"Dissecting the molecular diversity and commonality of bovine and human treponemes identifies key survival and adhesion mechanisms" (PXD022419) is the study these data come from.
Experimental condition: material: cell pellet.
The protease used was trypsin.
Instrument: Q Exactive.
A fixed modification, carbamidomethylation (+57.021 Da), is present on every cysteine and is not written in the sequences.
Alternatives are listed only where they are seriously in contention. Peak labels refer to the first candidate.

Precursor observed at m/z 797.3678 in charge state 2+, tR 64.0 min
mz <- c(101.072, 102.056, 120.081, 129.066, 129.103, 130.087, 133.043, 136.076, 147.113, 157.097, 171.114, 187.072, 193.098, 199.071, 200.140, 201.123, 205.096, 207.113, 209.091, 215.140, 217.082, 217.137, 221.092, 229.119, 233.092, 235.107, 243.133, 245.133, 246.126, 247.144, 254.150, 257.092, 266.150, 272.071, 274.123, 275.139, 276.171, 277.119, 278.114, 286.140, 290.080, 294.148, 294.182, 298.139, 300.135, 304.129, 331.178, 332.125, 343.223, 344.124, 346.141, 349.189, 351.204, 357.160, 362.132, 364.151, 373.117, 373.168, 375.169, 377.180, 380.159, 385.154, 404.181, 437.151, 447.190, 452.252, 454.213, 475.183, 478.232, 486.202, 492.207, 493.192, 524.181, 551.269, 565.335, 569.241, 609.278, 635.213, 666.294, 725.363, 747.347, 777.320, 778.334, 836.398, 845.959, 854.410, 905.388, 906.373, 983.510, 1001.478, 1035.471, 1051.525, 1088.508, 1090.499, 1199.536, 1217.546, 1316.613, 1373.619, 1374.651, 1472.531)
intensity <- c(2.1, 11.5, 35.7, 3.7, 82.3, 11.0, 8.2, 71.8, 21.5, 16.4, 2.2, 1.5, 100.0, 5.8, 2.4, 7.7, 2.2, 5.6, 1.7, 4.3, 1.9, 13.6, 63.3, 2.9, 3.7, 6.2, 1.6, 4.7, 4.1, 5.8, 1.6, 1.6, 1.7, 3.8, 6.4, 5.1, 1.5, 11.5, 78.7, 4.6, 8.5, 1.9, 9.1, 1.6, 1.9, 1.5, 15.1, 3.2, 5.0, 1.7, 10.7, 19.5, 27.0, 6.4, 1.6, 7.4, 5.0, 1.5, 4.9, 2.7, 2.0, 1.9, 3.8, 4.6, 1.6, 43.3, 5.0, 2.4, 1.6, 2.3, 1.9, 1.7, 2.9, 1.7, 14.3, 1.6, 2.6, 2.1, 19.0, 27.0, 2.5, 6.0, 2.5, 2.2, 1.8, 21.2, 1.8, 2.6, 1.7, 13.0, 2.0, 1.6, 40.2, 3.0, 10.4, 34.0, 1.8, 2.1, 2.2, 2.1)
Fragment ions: y1 147.113, y2 294.182, y3 351.204, y4 452.252, y5 565.335, y6 725.363, y7 854.410, y8 1001.478, y9 1088.508, y10 1217.546, y10^2 609.278, y11 1316.613, b2 221.092, b3 278.114, b4 377.180, y1-H2O 129.103, y1-NH3 130.087, y2-H2O 276.171, y7-H2O 836.398, y10-H2O 1199.536, a2 193.098, a4 349.189, internal GV 157.097, internal ES-H2O 199.071, internal VE-CO 201.123, internal GF 205.096, internal SF-CO 207.113, internal LT 215.140, internal ES 217.082, internal VE 229.119, internal SF 235.107, internal CL-CO 246.126, internal EC-H2O 272.071, internal CL 274.123, internal FE 277.119, internal GVE 286.140, internal EC 290.080, internal ESF-H2O 346.141, internal CLT-H2O 357.160, internal ESF 364.151, internal CLT 375.169, internal FEC 437.151, internal ESFE 493.192, internal SFEC 524.181, E immonium 102.056, F immonium 120.081, C(cam) immonium 133.043, Y immonium 136.076
Candidate: GYGVESFECLTGFK [0.99]
Mods: only the fixed ones; Molecular formula: C72H104N16O23S; Error: +1.9 ppm; Cleavages seen: 12 of 13; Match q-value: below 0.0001; Protein match: Phosphoglucomutase (HMPREF9195_01812, A0AA87NTH3); Order not fixed by the main ion series: G1-Y2